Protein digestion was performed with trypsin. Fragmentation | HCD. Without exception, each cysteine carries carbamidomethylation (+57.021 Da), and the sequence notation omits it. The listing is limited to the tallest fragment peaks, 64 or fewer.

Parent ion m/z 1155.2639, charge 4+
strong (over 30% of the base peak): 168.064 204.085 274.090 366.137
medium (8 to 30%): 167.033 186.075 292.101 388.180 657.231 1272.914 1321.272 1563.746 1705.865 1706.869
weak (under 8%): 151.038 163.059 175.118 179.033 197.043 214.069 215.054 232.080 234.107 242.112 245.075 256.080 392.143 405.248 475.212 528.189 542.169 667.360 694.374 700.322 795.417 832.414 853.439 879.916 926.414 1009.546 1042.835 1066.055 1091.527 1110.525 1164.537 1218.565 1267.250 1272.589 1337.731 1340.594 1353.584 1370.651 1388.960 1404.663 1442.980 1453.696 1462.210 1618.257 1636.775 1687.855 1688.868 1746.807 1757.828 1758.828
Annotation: 175.12 is y1+ +R, 667.36 is y5+, 795.42 is y7+ +GA, 1009.55 is y9+ +TL, 245.08 is b2+ +ED, 392.14 is b3+ +F, 168.06 is HexNAc-2H2O oxonium, 186.08 is HexNAc-H2O oxonium, 204.09 is HexNAc oxonium, 274.09 is NeuAc-H2O oxonium, 292.10 is NeuAc oxonium, 366.14 is HexHexNAc oxonium, 528.19 is Hex2HexNAc oxonium, 657.23 is HexHexNAcNeuAc oxonium, 1042.84 is Y1+++, 1091.53 is Y1+Fuc+++, 1110.53 is Y2+++, 1164.54 is Y3+++, 1218.57 is Y4+++, 1272.59 is Y5+++, 1462.21 is Y0++, 1563.75 is Y1++, 1636.78 is Y1+Fuc++, 1272.91 is Y5+++ 13C
Shortlist:
1) EDFVLTAAHCWGSNIN[Glycan:HexNAc3Hex4Fuc1NeuAc1]VTLGAHNIQR (confidence 90%)
PTMs: an N-glycan of composition HexNAc3Hex4Fuc1NeuAc1 on N16; Explained intensity: 66%; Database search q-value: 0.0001; Measured neutral mass: 4617.026 Da; Order taken from the database: E1-D2, V4-V17, T18-L19, G20-A21, H22-Q25